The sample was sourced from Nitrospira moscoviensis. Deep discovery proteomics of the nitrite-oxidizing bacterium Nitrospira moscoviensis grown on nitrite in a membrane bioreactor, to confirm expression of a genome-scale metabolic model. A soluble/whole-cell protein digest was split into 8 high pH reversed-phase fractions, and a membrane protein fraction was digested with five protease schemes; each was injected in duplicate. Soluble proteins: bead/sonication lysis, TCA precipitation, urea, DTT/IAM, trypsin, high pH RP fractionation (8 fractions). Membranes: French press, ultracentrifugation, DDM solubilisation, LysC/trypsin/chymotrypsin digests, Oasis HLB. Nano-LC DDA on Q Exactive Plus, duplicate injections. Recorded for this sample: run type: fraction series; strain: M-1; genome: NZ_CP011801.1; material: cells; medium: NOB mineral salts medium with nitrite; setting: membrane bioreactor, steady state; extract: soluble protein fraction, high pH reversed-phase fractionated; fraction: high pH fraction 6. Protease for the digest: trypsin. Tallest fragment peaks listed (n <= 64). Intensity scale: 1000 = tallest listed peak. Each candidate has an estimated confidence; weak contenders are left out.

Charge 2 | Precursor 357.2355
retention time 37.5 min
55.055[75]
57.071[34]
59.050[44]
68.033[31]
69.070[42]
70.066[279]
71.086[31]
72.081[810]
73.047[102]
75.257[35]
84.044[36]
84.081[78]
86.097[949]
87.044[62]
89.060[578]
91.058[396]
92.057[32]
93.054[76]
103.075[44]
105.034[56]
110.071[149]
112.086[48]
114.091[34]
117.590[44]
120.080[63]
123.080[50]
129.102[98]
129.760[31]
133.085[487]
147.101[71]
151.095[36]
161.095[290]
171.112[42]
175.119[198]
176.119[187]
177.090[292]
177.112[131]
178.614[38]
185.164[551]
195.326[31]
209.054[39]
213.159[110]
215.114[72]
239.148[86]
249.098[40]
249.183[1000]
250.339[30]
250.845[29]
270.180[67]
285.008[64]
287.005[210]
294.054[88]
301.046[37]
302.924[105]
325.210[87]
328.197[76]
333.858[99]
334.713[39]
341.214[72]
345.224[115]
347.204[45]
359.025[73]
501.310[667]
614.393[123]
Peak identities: 175.119 = y1 +R | 345.224 = y3 +LG | 501.310 = y5 +GV | 614.393 = y6 +L | 213.159 = b2 +VL | 270.180 = b3 +G | 215.114 = y2-NH3 | 328.197 = y3-NH3 | 185.164 = a2 | 72.081 = immonium V | 86.097 = immonium L/I | 112.086 = immonium R-NH3
First choice: VLGVLGR - probable
Matched intensity: 38%
Taxon: Nitrospira moscoviensis
Precursor neutral mass: 712.456 Da
Residues whose order the peaks leave open: L5-G6